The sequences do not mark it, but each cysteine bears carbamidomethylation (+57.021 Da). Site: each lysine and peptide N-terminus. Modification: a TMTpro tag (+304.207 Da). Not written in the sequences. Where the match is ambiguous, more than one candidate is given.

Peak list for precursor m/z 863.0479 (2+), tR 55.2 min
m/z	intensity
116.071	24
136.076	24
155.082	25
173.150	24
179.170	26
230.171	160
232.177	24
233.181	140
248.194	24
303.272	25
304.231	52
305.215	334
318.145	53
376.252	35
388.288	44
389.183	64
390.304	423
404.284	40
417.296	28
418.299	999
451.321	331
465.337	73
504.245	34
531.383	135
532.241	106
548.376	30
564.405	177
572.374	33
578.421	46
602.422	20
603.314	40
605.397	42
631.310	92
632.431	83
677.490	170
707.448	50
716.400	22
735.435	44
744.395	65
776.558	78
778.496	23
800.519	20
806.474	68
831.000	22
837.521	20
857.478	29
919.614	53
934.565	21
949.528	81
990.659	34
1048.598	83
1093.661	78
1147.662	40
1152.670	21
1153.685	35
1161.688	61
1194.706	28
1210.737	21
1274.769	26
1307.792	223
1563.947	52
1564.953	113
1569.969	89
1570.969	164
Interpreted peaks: 451.321 [y1 +K], 564.405 [y2 +L], 677.490 [y3 +L], 776.558 [y4 +V], 919.614 [y5 +E[+14.0157]], 990.659 [y6 +A], 1210.737 [y8 +GY], 1307.792 [y9 +P], 418.299 [b1 +L], 572.374 [b3 +PG], 735.435 [b4 +Y], 806.474 [b5 +A], 949.528 [b6 +E[+14.0157]], 1048.598 [b7 +V], 1161.688 [b8 +L], 1274.769 [b9 +L], 390.304 [a1], 155.082 [internal-PG], 318.145 [internal-PGY], 389.183 [internal-PGYA], 532.241 [internal-PGYAE[+14.0157]], 631.310 [internal-PGYAE[+14.0157]V], 136.076 [Imm-Y], 305.215 [whole tag]
Possible sequences:
1. LPGYAE[+14.0157]VLLK: 90%
Molecular formula: C70[13C]14H139N13[15N]4O20; Theoretical neutral mass: 1724.0733 Da; Precursor error: +4.6 ppm; Share of listed intensity explained: 64%; Bond coverage: 9 of 9; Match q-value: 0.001; Protein match: Dual E2 ubiquitin-conjugating enzyme/E3 ubiquitin-protein ligase BIRC6 (BIRC6, Q9NR09); Species: Homo sapiens; Neutral mass: 1724.081 Da

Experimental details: Taxon: Homo sapiens. The peptides come from proteins digested with trypsin. The mass spectrometer used was Q Exactive HF, with HCD as the fragmentation method.